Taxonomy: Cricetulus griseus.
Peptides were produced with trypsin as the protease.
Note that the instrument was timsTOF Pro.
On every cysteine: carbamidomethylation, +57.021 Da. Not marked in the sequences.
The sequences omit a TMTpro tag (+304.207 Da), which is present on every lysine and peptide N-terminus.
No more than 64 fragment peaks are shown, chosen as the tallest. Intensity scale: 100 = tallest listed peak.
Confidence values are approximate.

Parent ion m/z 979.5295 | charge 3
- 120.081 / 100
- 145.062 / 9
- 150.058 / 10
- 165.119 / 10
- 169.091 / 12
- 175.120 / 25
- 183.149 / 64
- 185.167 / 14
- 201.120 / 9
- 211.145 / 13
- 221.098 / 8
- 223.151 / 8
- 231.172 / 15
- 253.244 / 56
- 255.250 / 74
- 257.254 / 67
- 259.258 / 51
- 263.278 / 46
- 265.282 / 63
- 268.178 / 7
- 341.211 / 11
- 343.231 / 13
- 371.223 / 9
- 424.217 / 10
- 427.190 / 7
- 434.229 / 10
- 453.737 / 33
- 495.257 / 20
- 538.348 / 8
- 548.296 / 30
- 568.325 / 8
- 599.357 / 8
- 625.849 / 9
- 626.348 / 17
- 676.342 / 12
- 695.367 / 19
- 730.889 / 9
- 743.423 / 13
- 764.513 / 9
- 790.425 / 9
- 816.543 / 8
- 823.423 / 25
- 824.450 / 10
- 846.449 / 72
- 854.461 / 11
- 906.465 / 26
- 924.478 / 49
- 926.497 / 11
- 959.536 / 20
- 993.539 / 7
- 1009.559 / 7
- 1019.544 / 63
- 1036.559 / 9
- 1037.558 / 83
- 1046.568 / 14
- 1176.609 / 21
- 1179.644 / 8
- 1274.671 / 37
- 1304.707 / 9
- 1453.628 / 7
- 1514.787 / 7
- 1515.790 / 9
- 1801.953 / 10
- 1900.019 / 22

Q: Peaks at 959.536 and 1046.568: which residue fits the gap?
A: With a residue mass of 87.032, serine (S) matches the gap of 87.032.

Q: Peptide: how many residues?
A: Length: 25 residues.

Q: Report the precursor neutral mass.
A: 2935.567 Da; that is (m/z − 1.00728) times 3.

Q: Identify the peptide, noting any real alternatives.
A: GADFQTLPIGSSAIVESLGLELVCR
How sure: very strong, 99%

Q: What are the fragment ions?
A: 120.081 = imm(F), 1037.558 = b7, 846.449 = y7, 183.149 = int(LP-CO), 1019.544 = b7-H2O, 924.478 = b6, 1274.671 = y11, 548.296 = b3, 906.465 = b6-H2O, 823.423 = b5, 175.120 = y1, 1900.019 = y18, 959.536 = y8, 695.367 = b4, 1046.568 = y9, 211.145 = int(LP), 676.342 = y5, 1304.707 = b10, 145.062 = int(GS), 1009.559 = a7